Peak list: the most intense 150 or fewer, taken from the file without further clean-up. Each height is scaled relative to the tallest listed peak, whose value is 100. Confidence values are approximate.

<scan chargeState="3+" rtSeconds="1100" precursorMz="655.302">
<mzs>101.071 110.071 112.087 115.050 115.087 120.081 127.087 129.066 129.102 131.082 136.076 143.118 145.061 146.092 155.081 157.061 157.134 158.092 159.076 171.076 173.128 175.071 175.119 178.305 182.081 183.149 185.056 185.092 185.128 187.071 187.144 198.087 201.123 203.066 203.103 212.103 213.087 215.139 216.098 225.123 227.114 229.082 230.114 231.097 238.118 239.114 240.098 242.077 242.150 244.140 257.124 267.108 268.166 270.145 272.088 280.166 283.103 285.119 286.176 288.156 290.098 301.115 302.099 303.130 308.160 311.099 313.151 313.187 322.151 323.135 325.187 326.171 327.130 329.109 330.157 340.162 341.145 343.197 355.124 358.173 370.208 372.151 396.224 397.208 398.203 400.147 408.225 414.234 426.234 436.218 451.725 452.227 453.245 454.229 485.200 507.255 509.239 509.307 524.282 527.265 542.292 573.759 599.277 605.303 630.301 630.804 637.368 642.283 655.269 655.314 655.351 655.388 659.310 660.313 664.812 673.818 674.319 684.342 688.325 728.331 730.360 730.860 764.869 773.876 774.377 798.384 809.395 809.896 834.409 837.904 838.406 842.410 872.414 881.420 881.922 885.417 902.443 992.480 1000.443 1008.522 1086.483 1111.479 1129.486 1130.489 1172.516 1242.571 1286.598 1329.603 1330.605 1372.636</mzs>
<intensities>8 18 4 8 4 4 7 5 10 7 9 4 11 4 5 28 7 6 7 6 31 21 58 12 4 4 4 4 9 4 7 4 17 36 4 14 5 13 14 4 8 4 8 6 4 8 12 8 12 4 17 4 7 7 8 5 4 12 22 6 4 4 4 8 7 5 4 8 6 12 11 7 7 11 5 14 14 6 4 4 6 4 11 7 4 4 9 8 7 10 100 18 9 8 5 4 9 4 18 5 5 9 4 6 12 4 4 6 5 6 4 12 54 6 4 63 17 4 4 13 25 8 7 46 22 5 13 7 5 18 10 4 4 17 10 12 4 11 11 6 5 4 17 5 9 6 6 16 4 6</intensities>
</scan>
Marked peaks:
mz,ion
175.119,y1 +R
659.310,y6
330.157,y6^2
902.443,y8 +SR
451.725,y8^2
509.239,y9^2 +D
573.759,y10^2 +E
630.301,y11^2 +I
673.818,y12^2 +S
730.360,y13^2 +I
773.876,y14^2 +S
809.395,y15^2 +A
837.904,y16^2 +G
881.420,y17^2 +S
203.066,b2 +SD
290.098,b3 +S
158.092,y1-NH3
642.283,y6-NH3
798.384,y7-NH3
885.417,y8-NH3
1000.443,y9-NH3
1129.486,y10-NH3
1242.571,y11-NH3
1329.603,y12-NH3
664.812,y12-H2O^2
764.869,y14-H2O^2
872.414,y17-H2O^2
185.056,b2-H2O
272.088,b3-H2O
329.109,b4-H2O
400.147,b5-H2O
175.071,a2
101.071,internal-GA-CO
127.087,internal-PG-CO
129.066,internal-GA
131.082,internal-AS-CO
145.061,internal-SG
155.081,internal-PG
159.076,internal-AS
173.128,internal-SI-CO
198.087,internal-TN-H2O
201.123,internal-SI
216.098,internal-TN
244.140,internal-SR
270.145,internal-SIS-H2O
288.156,internal-SIS
303.130,internal-SGAS
485.200,internal-PGTND
112.087,R-NH3 immonium
452.227,y8^2+i
630.804,y11^2+i
660.313,y6+i
674.319,y12^2+i
730.860,y13^2+i
774.377,y14^2+i
809.896,y15^2+i
838.406,y16^2+i
881.922,y17^2+i
1130.489,y10-NH3+i
1330.605,y12-NH3+i
ID: SDSGASISIEDSRPGTNDR [very high, 99%]
Mods: none; Matched intensity: 56%; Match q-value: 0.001; Protein's organism: Scylla paramamosain

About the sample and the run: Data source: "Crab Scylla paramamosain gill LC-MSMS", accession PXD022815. The sample was taken from Scylla paramamosain. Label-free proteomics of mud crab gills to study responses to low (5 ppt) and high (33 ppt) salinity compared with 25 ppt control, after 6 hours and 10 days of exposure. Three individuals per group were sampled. The protease used was trypsin. Instrument: Orbitrap Fusion Lumos; fragmentation: HCD.